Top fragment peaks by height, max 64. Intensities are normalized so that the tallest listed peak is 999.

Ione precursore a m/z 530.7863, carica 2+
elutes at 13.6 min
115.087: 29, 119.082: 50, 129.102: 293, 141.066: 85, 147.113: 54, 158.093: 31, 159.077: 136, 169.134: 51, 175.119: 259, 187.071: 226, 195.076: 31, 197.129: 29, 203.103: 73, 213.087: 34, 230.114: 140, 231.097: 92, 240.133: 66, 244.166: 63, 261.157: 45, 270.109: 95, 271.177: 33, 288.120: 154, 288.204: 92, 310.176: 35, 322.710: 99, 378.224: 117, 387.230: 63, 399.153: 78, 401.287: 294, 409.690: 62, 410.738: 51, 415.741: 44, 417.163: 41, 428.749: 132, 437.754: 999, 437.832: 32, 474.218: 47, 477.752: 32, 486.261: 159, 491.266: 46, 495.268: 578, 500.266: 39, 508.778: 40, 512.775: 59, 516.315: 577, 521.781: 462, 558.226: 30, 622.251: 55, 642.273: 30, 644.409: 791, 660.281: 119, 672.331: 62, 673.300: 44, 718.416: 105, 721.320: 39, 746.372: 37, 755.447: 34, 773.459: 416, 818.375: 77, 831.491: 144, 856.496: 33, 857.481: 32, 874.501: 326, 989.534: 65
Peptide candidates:
1. ADTEKDILR, probability 0.99
Modifications: none | Calculated monoisotopic mass: 1059.5560 Da | Error: +1.9 ppm | Share of listed intensity explained: 77% | Backbone bonds with an ion: 8 of 8
Interpreted peaks: 158.093 [y1-NH3+], 159.077 [a2+], 175.119 [y1+], 187.071 [b2+], 203.103 [internal-TE-CO], 213.087 [internal-TE-H2O], 231.097 [internal-TE], 270.109 [b3-H2O+], 271.177 [y2-NH3+], 288.120 [b3+], 288.204 [y2+], 322.710 [y5++], 378.224 [y6-H2O++], 387.230 [y6++], 399.153 [b4-H2O+], 401.287 [y3+], 417.163 [b4+], 428.749 [y7-H2O++], 437.754 [y7++], 474.218 [internal-DTEK], 486.261 [y8-H2O++], 495.268 [y8++], 516.315 [y4+], 521.781 [precursor-H2O++], 642.273 [b6-H2O+], 644.409 [y5+], 660.281 [b6+], 755.447 [y6-H2O+], 773.459 [y6+], 856.496 [y7-H2O+], 857.481 [y7-NH3+], 874.501 [y7+], 989.534 [y8+]
Probable co-eluting peptide: SAAKQEGVPVDMDNK [z=3] - 147.113 [y1+], 230.114 [b3+], 261.157 [y2+], 622.251 [y5+], 672.331 [b7+], 721.320 [y6+], 818.375 [y7+]

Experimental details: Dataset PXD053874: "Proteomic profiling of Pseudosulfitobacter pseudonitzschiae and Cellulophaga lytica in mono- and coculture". Organisms in this study: Cellulophaga lytica and Pseudosulfitobacter pseudonitzschiae. Conditions of this sample: material: cells from agar colonies; medium: RMAR agar (1.2% agar). Protease: trypsin. Fragmentation by HCD; spectra measured on Orbitrap Exploris 480.